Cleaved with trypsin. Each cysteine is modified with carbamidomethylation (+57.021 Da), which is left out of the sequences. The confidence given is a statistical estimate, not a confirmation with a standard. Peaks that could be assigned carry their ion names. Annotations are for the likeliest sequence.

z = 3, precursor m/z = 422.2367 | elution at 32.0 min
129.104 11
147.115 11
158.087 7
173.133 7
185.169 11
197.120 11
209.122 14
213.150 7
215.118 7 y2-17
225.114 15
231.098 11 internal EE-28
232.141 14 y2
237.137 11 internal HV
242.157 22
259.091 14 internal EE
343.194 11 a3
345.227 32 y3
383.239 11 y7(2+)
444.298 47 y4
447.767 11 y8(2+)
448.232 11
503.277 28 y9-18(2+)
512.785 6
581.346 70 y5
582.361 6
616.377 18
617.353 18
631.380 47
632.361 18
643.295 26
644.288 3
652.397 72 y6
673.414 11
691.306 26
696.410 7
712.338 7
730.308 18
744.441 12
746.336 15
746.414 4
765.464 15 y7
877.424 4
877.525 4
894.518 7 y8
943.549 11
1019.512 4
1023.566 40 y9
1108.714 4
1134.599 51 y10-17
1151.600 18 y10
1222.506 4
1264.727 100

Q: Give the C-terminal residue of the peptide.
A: It is arginine (R).

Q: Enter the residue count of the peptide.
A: Length: 11 residues.

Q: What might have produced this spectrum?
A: {"IQEEIAHVIGR": "secure"}

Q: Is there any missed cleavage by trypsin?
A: Count: 0.